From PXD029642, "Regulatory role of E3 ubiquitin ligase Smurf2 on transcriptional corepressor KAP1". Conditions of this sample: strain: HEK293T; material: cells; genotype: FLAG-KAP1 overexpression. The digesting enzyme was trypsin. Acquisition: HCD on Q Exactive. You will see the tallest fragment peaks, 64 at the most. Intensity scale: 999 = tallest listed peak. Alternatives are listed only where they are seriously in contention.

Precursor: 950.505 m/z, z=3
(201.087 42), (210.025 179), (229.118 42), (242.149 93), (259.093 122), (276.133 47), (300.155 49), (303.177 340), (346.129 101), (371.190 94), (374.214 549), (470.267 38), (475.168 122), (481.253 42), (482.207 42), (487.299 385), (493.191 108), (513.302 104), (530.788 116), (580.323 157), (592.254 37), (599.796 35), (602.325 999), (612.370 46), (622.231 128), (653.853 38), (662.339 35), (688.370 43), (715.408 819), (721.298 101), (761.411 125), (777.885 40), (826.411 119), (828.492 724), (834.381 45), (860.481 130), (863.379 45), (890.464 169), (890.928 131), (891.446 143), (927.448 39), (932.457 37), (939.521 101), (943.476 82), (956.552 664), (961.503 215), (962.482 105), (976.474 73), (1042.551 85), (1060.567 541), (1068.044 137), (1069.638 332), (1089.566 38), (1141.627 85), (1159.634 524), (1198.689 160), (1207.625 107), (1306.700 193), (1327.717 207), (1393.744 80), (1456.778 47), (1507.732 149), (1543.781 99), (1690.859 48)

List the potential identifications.
EAVTFKDVAVVFSEEELQLLDLAQR [99%]

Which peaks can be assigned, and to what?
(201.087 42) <b2>, (210.025 179) <?>, (229.118 42) <internal LD>, (242.149 93) <internal LQ>, (259.093 122) <internal EE>, (276.133 47) <?>, (300.155 49) <b3>, (303.177 340) <y2>, (346.129 101) <?>, (371.190 94) <internal ELQ>, (374.214 549) <y3>, (470.267 38) <y4-NH3>, (475.168 122) <internal SEEE>, (481.253 42) <b9 2+>, (482.207 42) <?>, (487.299 385) <y4>, (493.191 108) <internal FSEE>, (513.302 104) <?>, (530.788 116) <b10 2+>, (580.323 157) <b11 2+>, (592.254 37) <?>, (599.796 35) <?>, (602.325 999) <y5>, (612.370 46) <?>, (622.231 128) <?>, (653.853 38) <b12 2+>, (662.339 35) <?>, (688.370 43) <b13-H2O 2+>, (715.408 819) <y6>, (721.298 101) <?>, (761.411 125) <?>, (777.885 40) <?>, (826.411 119) <b15 2+>, (828.492 724) <y7>, (834.381 45) <?>, (860.481 130) <?>, (863.379 45) <?>, (890.464 169) <b8>, (890.928 131) <b16 2+>, (891.446 143) <?>, (927.448 39) <?>, (932.457 37) <?>, (939.521 101) <y8-NH3>, (943.476 82) <b9-H2O>, (956.552 664) <y8>, (961.503 215) <b9>, (962.482 105) <?>, (976.474 73) <?>, (1042.551 85) <b10-H2O>, (1060.567 541) <b10>, (1068.044 137) <b19 2+>, (1069.638 332) <y9>, (1089.566 38) <?>, (1141.627 85) <b11-H2O>, (1159.634 524) <b11>, (1198.689 160) <y10>, (1207.625 107) <?>, (1306.700 193) <b12>, (1327.717 207) <y11>, (1393.744 80) <b13>, (1456.778 47) <y12>, (1507.732 149) <?>, (1543.781 99) <y13>, (1690.859 48) <y14>

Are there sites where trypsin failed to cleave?
1 in total, after K6.

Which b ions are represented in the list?
b2, b3, b8, b9, b10, b11, b12, b13, b15, b16 and b19.